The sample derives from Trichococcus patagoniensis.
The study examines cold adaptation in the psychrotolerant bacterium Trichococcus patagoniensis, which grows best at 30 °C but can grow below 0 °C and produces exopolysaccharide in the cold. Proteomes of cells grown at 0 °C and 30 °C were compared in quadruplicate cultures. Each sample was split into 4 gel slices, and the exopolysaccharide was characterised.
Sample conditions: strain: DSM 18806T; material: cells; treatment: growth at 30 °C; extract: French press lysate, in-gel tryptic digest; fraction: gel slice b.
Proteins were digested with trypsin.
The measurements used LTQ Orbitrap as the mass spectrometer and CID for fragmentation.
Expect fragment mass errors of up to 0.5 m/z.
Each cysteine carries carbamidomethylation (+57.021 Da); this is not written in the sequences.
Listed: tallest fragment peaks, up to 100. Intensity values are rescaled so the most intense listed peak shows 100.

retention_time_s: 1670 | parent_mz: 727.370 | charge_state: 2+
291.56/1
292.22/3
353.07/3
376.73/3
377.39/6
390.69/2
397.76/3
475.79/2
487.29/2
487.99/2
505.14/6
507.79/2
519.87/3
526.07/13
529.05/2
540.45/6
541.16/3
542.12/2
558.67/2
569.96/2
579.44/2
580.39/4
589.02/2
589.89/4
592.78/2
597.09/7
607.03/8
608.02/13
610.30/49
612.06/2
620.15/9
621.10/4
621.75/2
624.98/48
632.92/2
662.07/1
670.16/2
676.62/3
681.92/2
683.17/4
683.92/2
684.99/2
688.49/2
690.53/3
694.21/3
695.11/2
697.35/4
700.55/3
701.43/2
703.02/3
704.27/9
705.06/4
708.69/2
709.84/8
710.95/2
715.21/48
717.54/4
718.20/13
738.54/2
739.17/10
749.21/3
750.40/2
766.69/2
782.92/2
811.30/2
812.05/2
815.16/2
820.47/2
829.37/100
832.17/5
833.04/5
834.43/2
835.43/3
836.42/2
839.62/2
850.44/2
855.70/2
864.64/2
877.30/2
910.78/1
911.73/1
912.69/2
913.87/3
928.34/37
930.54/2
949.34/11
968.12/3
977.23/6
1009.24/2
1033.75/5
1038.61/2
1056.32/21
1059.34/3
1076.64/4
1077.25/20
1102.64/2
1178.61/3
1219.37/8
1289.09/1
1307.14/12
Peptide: SFYQVNPIQTEK
Match confidence: 99%
Modifications: none | Molecular formula: C66H100N16O21 | Calculated monoisotopic mass: 1452.7249 Da | Share of listed intensity explained: 65% | Order taken from the database: S1-F2, P7-I8, E11-K12
Annotation:
- y4-17, 487.99
- y4, 505.14
- b4, 526.07
- a5, 597.09
- b5-18, 607.03
- b5-17, 608.02
- y10^2, 610.30
- b5, 624.98
- y6-18, 697.35
- y6, 715.21
- precursor-18^2, 718.20
- b6, 739.17
- y7-18, 811.30
- y7, 829.37
- y8, 928.34
- b8, 949.34
- y9, 1056.32
- b9-18, 1059.34
- b9, 1077.25
- b10, 1178.61
- y10, 1219.37